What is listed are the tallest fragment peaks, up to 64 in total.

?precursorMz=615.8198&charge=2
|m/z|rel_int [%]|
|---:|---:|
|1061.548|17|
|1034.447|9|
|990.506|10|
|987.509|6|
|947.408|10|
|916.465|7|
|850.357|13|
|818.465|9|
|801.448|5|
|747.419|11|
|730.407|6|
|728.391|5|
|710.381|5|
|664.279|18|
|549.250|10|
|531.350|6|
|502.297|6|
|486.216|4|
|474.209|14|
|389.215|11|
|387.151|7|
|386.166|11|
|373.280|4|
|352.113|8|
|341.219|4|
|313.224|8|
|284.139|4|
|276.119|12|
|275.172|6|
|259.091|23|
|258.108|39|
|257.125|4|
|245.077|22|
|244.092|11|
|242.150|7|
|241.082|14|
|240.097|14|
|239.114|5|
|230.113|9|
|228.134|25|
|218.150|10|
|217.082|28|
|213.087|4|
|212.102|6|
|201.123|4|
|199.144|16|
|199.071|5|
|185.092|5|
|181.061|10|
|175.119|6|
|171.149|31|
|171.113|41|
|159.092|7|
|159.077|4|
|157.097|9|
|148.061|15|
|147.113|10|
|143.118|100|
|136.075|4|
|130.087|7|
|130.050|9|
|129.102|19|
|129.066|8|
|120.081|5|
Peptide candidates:
- AVGIGTTQVQQE, probability 0.99
Modified residues: none | Formula: C51H87N15O20 | Monoisotopic mass: 1229.6252 Da | Share of listed intensity explained: 39% | Protein match: MICOS complex subunit Mic60 (Immt, Q8CAQ8) | Protein's organism: Mus musculus | Observed mass: 1229.625 Da | Specificity: one end was not made by the enzyme
What each peak is: y1 +E = 148.061, y2 +Q = 276.119, b2 +AV = 171.113, b3 +G = 228.134, b4 +I = 341.219, b8 = 728.391, y1-H2O = 130.050, y2-H2O = 258.108, y2-NH3 = 259.091, y3-H2O = 386.166, y3-NH3 = 387.151, y4-NH3 = 486.216, b8-H2O = 710.381, a2 = 143.118, a4 = 313.224

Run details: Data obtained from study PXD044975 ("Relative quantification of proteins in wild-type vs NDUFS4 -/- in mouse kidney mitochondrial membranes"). Sample organism: Mus musculus. Sample conditions: material: kidney mitochondrial membranes; genotype: wild type; health: healthy; time: age 4-5 weeks. enzyme=trypsin. Mass spectrometer Q Exactive HF, fragmentation HCD.